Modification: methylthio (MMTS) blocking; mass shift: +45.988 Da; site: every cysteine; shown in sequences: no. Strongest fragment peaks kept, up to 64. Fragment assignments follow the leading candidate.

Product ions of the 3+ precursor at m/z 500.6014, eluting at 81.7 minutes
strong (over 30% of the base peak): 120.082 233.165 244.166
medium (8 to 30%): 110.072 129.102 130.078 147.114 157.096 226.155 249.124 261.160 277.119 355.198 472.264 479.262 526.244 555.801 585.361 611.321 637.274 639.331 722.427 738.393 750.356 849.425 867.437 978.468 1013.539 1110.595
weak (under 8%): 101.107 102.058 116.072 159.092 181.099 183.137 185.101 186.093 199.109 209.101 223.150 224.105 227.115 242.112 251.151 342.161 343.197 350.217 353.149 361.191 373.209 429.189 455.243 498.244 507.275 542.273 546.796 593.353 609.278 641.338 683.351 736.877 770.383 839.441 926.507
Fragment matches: 147.11 (y1) | 244.17 (y2) | 373.21 (y3) | 585.36 (y5) | 722.43 (y6) | 926.51 (y8) | 1013.54 (y9) | 507.28 (y9 2+) | 1110.60 (y10) | 555.80 (y10 2+) | 261.16 (b2) | 129.10 (y1-H2O) | 226.16 (y2-H2O) | 355.20 (y3-H2O) | 546.80 (y10-H2O 2+) | 611.32 (y11-H2O 2+) | 233.17 (a2) | 224.11 (PSG-H2O internal) | 242.11 (PSG internal) | 249.12 (FE-CO internal) | 251.15 (HL internal) | 277.12 (FE internal) | 350.22 (HLV internal) | 429.19 (SGFH internal) | 455.24 (GFHL internal) | 479.26 (HLVE internal) | 526.24 (PSGFH internal) | 101.11 (Imm-K) | 110.07 (Imm-H) | 120.08 (Imm-F)
Call: IFEPSGFHLVEPK (confidence 99%)
Mods: none
Calculated monoisotopic mass: 1498.7820 Da
Bond coverage: 9 of 12
Organism: Solanum tuberosum

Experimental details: The material is from Solanum tuberosum. The sample: material: tuber tissue. Protease for the digest: trypsin. Recorded on Q Exactive.